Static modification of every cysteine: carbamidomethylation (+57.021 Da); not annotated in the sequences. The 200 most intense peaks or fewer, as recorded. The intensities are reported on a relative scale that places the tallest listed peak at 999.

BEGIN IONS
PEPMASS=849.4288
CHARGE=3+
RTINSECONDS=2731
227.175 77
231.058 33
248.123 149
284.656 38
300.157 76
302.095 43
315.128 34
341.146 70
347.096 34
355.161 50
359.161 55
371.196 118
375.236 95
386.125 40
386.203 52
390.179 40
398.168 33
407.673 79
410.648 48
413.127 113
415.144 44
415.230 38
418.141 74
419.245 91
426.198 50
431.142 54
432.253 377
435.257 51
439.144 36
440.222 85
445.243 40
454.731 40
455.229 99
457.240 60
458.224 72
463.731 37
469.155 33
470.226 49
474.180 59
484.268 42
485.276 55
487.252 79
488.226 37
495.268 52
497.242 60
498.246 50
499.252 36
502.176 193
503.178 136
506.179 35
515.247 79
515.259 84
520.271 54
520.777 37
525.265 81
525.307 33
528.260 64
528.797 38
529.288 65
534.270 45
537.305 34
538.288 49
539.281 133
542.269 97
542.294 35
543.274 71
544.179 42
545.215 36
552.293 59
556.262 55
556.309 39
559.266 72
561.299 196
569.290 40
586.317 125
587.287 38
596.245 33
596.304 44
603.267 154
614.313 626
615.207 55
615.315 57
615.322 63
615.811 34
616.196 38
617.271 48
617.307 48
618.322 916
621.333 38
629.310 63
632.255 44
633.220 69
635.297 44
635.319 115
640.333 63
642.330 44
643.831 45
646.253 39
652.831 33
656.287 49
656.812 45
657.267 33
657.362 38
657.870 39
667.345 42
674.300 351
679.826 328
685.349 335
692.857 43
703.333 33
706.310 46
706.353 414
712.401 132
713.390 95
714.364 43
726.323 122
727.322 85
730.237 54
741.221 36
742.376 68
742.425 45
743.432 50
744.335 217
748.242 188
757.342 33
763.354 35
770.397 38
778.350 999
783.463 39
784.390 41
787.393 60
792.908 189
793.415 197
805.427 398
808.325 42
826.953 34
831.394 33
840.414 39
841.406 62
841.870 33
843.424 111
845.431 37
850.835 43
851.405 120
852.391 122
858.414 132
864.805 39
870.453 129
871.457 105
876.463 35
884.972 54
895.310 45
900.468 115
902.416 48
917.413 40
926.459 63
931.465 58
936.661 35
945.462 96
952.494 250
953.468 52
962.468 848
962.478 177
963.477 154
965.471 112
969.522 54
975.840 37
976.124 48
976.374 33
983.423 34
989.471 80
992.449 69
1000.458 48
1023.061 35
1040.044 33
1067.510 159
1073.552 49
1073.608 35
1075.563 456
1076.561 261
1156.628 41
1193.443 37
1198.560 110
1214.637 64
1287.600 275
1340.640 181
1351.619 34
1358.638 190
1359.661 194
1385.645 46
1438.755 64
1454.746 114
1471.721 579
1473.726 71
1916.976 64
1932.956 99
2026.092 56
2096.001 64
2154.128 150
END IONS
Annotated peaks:
mz,ion
375.24,y3+ +SIR
432.25,y4+ +G
561.30,y5+ +E
618.32,y6+ +G
778.35,y7+ +C
962.47,y9+ +IA
1075.56,y10+ +L
538.29,y10++
931.47,y18++
1932.96,y19+ +A
300.16,b3+ +VEA
371.20,b4+ +A
458.22,b5+ +S
515.25,b6+ +G
614.31,b7+ +V
685.35,b8+ +A
742.38,b9+ +G
843.42,b10+ +T
1287.60,b14+
1358.64,b15+ +A
1471.72,b16+ +L
415.23,y4-NH3+
945.46,y9-NH3+
586.32,y11-NH3++
621.33,y12-H2O++
792.91,y15-H2O++
440.22,b5-H2O+
497.24,b6-H2O+
596.30,b7-H2O+
667.35,b8-H2O+
926.46,b11-H2O+
1340.64,b15-H2O+
487.25,a6+
227.18,internal LL
418.14,internal ACGE
615.32,b7+ M+1
615.32,b7+ M+1
793.42,y15-H2O++ M+1
963.48,y9+ M+1
1076.56,y10+ M+1
Proposed sequence: VEAASGVAGTTLDDALLIACGEGSIR
Estimated confidence: confident
PTMs: only the fixed ones
Calculated monoisotopic mass: 2545.2694 Da
Precursor error: -1.9 ppm
Matched intensity: 43%
Cleavages seen: 17 of 25
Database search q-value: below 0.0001
Source protein: Methionyl-tRNA formyltransferase (fmt, B8GYF1)
Observed mass: 2545.265 Da
Order not shown by the fragments: V1-A3, T11-D14, I18-A19, S24-R26

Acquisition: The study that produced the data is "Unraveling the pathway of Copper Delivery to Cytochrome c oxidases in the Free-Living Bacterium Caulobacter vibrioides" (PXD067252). Source species: Caulobacter vibrioides NA1000. Sample details: strain: NA1000; material: whole cells. The protease used was trypsin. Mass spectrometer used: timsTOF Pro.